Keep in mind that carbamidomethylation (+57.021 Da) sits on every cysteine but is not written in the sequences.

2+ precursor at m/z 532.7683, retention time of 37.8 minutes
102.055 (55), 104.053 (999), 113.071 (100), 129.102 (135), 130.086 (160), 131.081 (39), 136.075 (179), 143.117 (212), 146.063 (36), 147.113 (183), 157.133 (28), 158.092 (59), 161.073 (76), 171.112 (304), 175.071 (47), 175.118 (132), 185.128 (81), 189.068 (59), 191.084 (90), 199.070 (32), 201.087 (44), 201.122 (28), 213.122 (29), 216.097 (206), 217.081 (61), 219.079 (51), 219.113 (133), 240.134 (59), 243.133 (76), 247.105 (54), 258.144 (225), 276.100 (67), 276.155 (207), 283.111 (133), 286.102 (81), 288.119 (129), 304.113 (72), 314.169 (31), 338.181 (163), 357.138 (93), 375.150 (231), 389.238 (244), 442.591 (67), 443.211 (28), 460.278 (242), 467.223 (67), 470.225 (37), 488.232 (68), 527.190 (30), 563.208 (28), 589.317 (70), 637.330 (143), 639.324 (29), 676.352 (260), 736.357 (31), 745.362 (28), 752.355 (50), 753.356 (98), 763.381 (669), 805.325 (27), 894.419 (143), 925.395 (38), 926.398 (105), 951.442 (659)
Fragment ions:
- immonium E, 102.055
- immonium M, 104.053
- y1-H2O, 129.102
- y1-NH3, 130.086
- a2, 143.117
- y1, 147.113
- int AL-CO, 157.133
- int GM-CO, 161.073
- b2, 171.112
- int SS, 175.071
- int AL, 185.128
- int GM, 189.068
- int MS-CO, 191.084
- int SE-H2O, 199.070
- int EA, 201.087
- int SE, 217.081
- int MS, 219.079
- int LE, 243.133
- y2-H2O, 258.144
- int GMS, 276.100
- y2, 276.155
- int SSE-H2O, 286.102
- int SEA, 288.119
- int SSE, 304.113
- int EAL, 314.169
- int SSEA, 375.150
- y3, 389.238
- int EALE, 443.211
- y4, 460.278
- y9-H2O^2+, 467.223
- y5, 589.317
- y6, 676.352
- y7, 763.381
- y8, 894.419
- y9, 951.442
Call: LGMSSEALEK
Posterior probability: 99%
Modified residues: none; Chemical formula: C44H77N11O17S; Monoisotopic mass: 1063.5220 Da; Mass error: +0.1 ppm; Matched intensity: 73%; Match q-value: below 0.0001; Source protein: Trigger factor (tig, A0AA87TGH7); Precursor neutral mass: 1063.522 Da; Order not shown by the fragments: none

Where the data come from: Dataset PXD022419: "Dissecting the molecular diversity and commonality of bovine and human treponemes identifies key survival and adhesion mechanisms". Protease used: trypsin. Run on Q Exactive.